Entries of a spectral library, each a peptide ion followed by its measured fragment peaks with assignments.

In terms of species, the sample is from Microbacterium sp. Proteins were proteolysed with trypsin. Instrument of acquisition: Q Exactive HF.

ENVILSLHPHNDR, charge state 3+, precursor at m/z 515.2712
- 785.407=8
- 775.365=8 = y6
- 638.297=100 = y5
- 544.784=12 = y9^2+
- 541.251=9 = y4
- 488.244=9 = y8^2+
- 451.270=8 = int LSLH
- 343.159=8 = b3
- 338.180=10 = int SLH
- 325.150=11 = b3-H2O
- 297.157=7
- 280.129=8
- 244.092=28 = b2
- 226.082=30 = b2-H2O
- 212.495=12
- 199.180=8
- 199.071=9
- 175.119=36 = y1
- 136.076=11
- 129.102=8
- 110.072=43 = immonium H
P(correct): 0.99

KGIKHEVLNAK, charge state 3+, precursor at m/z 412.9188
- 810.453=7 = y7
- 673.387=12 = y6
- 554.825=7 = y10^2+
- 544.343=9 = y5
- 445.276=11 = y4
- 418.257=9
- 332.193=10 = y3
- 231.124=23
- 218.149=9 = y2
- 213.789=8
- 206.420=6
- 175.118=10
- 169.097=6 = b2-NH3
- 147.112=27 = y1
- 138.679=6
- 130.086=28 = y1-NH3
- 129.102=100 = y1-H2O
- 120.081=7
- 110.071=33 = immonium H
P(correct): 0.99

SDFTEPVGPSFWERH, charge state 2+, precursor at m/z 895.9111
- 1340.650=7 = y11
- 1211.595=100 = y10
- 1177.651=26
- 1176.646=16
- 1114.557=6 = y9
- 1074.542=17
- 1015.465=35 = y8
- 958.450=7 = y7
- 853.462=6
- 451.181=5 = b4
- 433.172=9 = b4-H2O
- 350.133=6 = b3
- 272.172=7
- 213.448=6
- 197.129=8 = int PV
- 169.134=6 = int PV-CO
- 156.076=8 = y1
P(correct): 0.99